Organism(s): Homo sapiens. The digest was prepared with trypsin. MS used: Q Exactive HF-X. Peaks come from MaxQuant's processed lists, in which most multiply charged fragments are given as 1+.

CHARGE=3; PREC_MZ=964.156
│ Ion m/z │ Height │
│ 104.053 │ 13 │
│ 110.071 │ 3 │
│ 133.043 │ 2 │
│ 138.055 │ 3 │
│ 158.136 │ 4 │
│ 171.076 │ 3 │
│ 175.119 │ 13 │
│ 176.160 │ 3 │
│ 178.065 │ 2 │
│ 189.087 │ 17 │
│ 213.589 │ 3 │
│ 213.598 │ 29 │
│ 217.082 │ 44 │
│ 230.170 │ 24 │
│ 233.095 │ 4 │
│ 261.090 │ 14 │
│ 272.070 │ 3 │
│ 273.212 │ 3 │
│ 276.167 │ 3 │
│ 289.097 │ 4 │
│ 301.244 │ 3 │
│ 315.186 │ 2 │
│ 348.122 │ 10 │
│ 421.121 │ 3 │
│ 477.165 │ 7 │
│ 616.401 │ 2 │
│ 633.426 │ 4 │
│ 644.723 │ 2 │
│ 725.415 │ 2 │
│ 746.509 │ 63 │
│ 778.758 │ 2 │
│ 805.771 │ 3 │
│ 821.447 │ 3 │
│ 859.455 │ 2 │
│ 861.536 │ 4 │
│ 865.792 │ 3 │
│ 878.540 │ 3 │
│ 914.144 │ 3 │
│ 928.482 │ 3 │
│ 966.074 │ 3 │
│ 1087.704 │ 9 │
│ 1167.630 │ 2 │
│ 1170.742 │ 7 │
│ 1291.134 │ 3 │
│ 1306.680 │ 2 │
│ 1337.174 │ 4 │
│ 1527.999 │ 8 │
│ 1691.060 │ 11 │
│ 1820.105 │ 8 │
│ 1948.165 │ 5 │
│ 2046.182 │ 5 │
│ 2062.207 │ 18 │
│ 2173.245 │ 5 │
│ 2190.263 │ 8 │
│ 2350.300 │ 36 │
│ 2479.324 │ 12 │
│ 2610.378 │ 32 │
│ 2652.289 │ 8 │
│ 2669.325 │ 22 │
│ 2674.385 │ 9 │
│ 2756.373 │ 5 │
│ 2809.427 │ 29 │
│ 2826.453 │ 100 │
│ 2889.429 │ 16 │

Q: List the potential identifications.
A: SEMEC(+57.02)QNQEYK(+229.16)M(+15.99)LLDIK(+229.16)TR 99%

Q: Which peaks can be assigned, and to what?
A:
Imm-M	104.053
Imm-C(cam)	133.043
y1	175.119
a2	189.087
b2	217.082
whole tag	230.170
y2	276.167
b3	348.122
int MEC(+57.02)	421.121
b4	477.165
y3-NH3	616.401
y3	633.426
y4	746.509
y5	861.536
y7	1087.704
y8-CH4SO	1170.742
y9-CH4SO	1527.999
y10-CH4SO	1691.060
y11-CH4SO	1820.105
y12-CH4SO	1948.165
y13-CH4SO	2062.207
y14-CH4SO	2190.263
y15-CH4SO	2350.300
y16-CH4SO	2479.324
y17-CH4SO	2610.378
y17	2674.385

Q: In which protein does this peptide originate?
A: Keratin, type I cytoskeletal 13 (KRT13, P13646), residues 379 to 397.

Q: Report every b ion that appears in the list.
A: b2, b3 and b4.